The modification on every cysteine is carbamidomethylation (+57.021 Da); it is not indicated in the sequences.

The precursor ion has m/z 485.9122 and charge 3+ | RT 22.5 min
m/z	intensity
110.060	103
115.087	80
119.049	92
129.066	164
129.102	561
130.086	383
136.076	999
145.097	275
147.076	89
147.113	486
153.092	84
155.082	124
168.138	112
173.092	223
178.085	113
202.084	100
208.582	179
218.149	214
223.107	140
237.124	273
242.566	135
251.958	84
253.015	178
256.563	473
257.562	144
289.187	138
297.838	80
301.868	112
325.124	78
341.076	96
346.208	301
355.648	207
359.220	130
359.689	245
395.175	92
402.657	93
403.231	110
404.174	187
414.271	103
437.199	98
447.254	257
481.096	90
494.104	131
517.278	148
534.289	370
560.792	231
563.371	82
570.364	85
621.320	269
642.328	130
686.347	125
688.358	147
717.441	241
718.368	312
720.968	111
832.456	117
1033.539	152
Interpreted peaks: 136.076 Y immonium, 129.102 y1-H2O, 147.113 y1, 130.086 y1-NH3, 145.097 a2, 717.441 y6, 560.792 y10(2+), 173.092 b2, 1033.539 y9, 517.278 y9(2+), 642.328 y11(2+), 359.220 y6(2+), 155.082 b2-H2O, 832.456 y7, 414.271 y4, 570.364 y5
Assignment: ATYSSNDFRPGLK
How sure: 99%
Elemental formula: C64H98N18O21
Monoisotopic mass: 1454.7154 Da
Intensity explained: 40%
Cleavages seen: 8 of 12
Neutral mass: 1454.715 Da
Residues the ladder does not order: A1-T2, S5-N6, P10-L12

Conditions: The enzyme used for digestion was trypsin. Instrument: Q Exactive; fragmentation: HCD.